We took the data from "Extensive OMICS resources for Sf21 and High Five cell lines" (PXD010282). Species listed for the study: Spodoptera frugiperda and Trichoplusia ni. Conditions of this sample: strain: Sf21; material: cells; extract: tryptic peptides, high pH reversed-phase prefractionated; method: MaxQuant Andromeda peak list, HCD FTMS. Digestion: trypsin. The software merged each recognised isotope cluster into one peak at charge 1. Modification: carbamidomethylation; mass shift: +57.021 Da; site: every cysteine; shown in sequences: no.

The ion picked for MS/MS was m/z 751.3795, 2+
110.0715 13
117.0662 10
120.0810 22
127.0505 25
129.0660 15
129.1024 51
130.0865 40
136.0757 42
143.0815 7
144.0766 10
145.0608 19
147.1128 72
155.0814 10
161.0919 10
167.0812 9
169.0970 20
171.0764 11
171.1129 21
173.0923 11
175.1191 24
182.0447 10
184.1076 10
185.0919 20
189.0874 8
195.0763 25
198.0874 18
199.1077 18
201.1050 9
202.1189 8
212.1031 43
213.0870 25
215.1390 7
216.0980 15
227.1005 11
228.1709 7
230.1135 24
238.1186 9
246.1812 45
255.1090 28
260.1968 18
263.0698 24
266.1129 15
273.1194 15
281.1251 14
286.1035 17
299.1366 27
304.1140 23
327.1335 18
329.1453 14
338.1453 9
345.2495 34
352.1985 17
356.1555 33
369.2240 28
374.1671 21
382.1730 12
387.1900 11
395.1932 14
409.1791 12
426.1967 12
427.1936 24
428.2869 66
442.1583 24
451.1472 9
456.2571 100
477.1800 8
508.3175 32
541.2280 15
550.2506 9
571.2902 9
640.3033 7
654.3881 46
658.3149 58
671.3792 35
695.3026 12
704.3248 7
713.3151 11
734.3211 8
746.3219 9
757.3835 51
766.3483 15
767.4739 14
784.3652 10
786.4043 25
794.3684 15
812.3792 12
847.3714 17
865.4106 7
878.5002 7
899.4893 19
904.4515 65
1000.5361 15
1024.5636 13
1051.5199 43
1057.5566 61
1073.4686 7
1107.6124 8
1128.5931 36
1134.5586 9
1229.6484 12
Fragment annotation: 147.11 [y1], 246.18 [y2], 345.25 [y3], 508.32 [y4], 671.38 [y5], 786.40 [y6], 899.49 [y7], 1000.54 [y8], 1057.56 [y9], 1128.59 [y10], 1229.65 [y11], 145.06 [b2], 273.12 [b3], 374.17 [b4], 129.10 [y1-H2O], 130.09 [y1-NH3], 228.17 [y2-H2O], 127.05 [b2-H2O], 255.11 [b3-H2O], 356.16 [b4-H2O], 427.19 [b5-H2O], 117.07 [a2], 212.10 [int TAG-H2O], 230.11 [int TAG], 387.19 [int GTLD], 442.16 [int DYY], 541.23 [int DYYV], 136.08 [imm. Y]
Best candidate: GSQTAGTLDYYVVK
Certainty: 0.99
Competing matches: none found
Modifications: none | Error: -1.0 ppm | Matched intensity: 39% | Cleavages seen: 12 of 13 | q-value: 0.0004 | Measured neutral mass: 1500.744 Da | Residues the ladder does not order: G1-S2